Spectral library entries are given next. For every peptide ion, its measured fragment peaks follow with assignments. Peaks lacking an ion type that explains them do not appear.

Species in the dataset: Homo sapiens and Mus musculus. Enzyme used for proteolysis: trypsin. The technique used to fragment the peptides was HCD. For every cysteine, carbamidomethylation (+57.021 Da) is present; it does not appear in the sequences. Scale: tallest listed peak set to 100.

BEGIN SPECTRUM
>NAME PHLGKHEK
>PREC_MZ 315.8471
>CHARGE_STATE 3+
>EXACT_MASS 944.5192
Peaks
110.071, 100% (Imm-H) / 129.102, 48% (y1-H2O) / 130.086, 15% (y1-NH3) / 147.113, 17% (y1) / 186.124, 6% (int GK) / 207.108, 8% (y3^2) /
223.155, 25% (int HL-CO) / 235.118, 41% (b2) / 251.150, 25% (int HL) / 258.145, 13% (y2-H2O) / 267.110, 13% (int HE) / 276.157, 8% (y2) /
283.496, 14% (y7^3) / 299.670, 4% (y5^2) / 348.201, 4% (b3) / 356.214, 10% (y6^2) / 395.204, 6% (y3-H2O) / 413.215, 21% (y3) /
415.737, 11% (y7-H2O^2) / 416.233, 7% (y7-NH3^2) / 424.741, 22% (y7^2) / 436.269, 6% (int HLGK) / 452.226, 6% (int GKHE) / 580.321, 5% (y5-H2O) /
598.327, 21% (y5) / 711.417, 9% (y6)
END SPECTRUM
How sure: confident

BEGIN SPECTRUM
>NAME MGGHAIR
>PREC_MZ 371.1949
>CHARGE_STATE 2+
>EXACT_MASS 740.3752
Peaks
110.071, 29% (Imm-H) / 112.087, 6% (Imm-R-NH3) / 157.109, 5% (y1-H2O) / 158.093, 4% (y1-NH3) / 161.074, 5% (a2) / 167.093, 5% (int GH-CO) /
175.119, 37% (y1) / 189.069, 9% (b2) / 195.088, 6% (int GH) / 248.653, 47% (y4^2) / 252.109, 8% (int GGH) / 270.192, 10% (y2-H2O) /
277.163, 25% (y5^2) / 288.203, 16% (y2) / 305.674, 62% (y6^2) / 323.148, 6% (int GGHA) / 359.240, 41% (y3) / 362.683, 7% (precursor-NH3^2) /
454.186, 3% (b5) / 496.297, 10% (y4) / 553.320, 22% (y5) / 593.317, 7% (y6-NH3) / 610.342, 100% (y6)
END SPECTRUM
How sure: confident